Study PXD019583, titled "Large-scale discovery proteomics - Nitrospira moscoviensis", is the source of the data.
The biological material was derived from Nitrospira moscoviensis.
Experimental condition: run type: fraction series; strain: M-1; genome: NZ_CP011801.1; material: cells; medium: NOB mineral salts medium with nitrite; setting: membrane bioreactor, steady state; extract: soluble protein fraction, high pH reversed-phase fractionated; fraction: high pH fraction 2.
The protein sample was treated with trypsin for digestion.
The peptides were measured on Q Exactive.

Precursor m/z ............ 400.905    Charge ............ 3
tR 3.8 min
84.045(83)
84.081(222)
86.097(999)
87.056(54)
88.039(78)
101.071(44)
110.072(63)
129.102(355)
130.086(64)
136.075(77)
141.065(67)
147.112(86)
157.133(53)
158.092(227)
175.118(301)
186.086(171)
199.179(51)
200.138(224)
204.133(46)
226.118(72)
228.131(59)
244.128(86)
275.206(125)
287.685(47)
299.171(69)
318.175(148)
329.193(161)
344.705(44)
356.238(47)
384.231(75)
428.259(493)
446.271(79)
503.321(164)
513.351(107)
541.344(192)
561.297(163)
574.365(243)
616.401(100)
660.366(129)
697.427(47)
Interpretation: RATVIVDKNGK (prob. 99%)
Modifications: none
Monoisotopic mass: 1199.6986 Da
Cleavages seen: 8 of 10
Neutral mass: 1199.693 Da
Residues the ladder does not order: R1-T3
Assigned peaks:
84.045(83) (?)
84.081(222) (immonium K-NH3)
86.097(999) (immonium L/I)
87.056(54) (immonium N)
88.039(78) (immonium D)
101.071(44) (?)
110.072(63) (?)
129.102(355) (y1-H2O+)
130.086(64) (y1-NH3+)
136.075(77) (?)
141.065(67) (?)
147.112(86) (y1+)
157.133(53) (?)
158.092(227) (?)
175.118(301) (?)
186.086(171) (?)
199.179(51) (?)
200.138(224) (?)
204.133(46) (y2+)
226.118(72) (?)
228.131(59) (?)
244.128(86) (int DK)
275.206(125) (?)
287.685(47) (?)
299.171(69) (?)
318.175(148) (y3+)
329.193(161) (b3+)
344.705(44) (?)
356.238(47) (?)
384.231(75) (?)
428.259(493) (b4+)
446.271(79) (y4+)
503.321(164) (?)
513.351(107) (a5+)
541.344(192) (b5+)
561.297(163) (y5+)
574.365(243) (?)
616.401(100) (?)
660.366(129) (y6+)
697.427(47) (?)